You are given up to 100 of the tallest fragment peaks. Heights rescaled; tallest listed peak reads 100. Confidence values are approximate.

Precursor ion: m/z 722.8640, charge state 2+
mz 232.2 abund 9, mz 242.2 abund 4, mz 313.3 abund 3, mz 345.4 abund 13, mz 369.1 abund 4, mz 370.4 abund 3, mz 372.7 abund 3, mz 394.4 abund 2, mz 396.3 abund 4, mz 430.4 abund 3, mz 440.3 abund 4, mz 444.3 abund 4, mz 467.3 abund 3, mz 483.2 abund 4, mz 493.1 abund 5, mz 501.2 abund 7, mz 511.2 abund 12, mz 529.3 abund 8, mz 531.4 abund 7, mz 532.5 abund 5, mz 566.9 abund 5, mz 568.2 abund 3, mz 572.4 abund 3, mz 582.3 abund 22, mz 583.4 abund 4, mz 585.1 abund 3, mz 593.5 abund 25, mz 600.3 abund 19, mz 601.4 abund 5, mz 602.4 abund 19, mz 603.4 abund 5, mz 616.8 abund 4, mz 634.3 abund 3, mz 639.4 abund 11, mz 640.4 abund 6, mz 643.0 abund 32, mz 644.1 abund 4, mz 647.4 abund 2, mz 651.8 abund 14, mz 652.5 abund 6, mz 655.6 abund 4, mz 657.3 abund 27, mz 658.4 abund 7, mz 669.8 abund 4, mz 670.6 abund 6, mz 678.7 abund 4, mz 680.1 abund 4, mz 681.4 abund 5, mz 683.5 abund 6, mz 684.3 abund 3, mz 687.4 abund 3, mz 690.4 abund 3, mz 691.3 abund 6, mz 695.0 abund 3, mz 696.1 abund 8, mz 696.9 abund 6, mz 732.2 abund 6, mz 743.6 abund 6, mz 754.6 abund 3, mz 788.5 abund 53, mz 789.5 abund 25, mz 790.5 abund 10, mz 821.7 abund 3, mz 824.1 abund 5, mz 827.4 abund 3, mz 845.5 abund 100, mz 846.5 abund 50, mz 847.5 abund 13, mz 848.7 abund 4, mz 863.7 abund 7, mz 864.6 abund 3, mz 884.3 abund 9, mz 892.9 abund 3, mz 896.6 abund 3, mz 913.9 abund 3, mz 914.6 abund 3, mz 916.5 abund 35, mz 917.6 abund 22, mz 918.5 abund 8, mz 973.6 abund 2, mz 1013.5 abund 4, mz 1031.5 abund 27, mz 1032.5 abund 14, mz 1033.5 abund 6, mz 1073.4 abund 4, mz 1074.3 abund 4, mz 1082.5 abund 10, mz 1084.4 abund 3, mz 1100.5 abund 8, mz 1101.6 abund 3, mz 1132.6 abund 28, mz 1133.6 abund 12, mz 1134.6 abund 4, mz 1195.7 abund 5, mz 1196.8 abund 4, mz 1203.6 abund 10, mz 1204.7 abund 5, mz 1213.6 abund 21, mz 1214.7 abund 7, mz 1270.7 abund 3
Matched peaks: 232.2 -> y2; 345.4 -> y3; 444.3 -> y4; 531.4 -> y5; 788.5 -> y7; 845.5 -> y8; 916.5 -> y9; 1031.5 -> y10; 1132.6 -> y11; 1203.6 -> y12; 602.4 -> y12(2+); 651.8 -> y13(2+); 242.2 -> b3; 313.3 -> b4; 529.3 -> b6; 600.3 -> b7; 657.3 -> b8; 754.6 -> b9; 1100.5 -> b12; 1213.6 -> b13; 1270.7 -> b14; 827.4 -> y8-H2O; 1013.5 -> y10-H2O; 593.5 -> y12-H2O(2+); 643.0 -> y13-H2O(2+); 396.3 -> b5-H2O; 511.2 -> b6-H2O; 582.3 -> b7-H2O; 639.4 -> b8-H2O; 1082.5 -> b12-H2O; 1195.7 -> b13-H2O; 583.4 -> b7-H2O M+1; 601.4 -> b7 M+1; 640.4 -> b8-H2O M+1; 658.4 -> b8 M+1; 789.5 -> y7 M+1; 846.5 -> y8 M+1; 917.6 -> y9 M+1; 1032.5 -> y10 M+1; 1101.6 -> b12 M+1; 1133.6 -> y11 M+1; 1196.8 -> b13-H2O M+1; 1204.7 -> y12 M+1; 1214.7 -> b13 M+1
Ranking:
1) AAVATDAGPC[+57.0215]SVIGR [99%]
Modified residues: carbamidomethylation on C10; Precursor error: -0.4 ppm; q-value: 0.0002; Source protein: Glutathione hydrolase (GGT2, A0A8V1A0P1); Residues: 146-160; Neutral mass: 1443.713 Da

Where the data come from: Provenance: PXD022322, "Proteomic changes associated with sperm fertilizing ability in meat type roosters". organism=Gallus gallus. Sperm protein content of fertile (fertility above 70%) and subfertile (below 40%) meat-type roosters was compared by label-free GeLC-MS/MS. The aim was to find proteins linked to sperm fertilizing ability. The proteins underwent trypsin digestion. Measured on LTQ Orbitrap Velos. The fragment scans are low resolution (about ±0.5 m/z).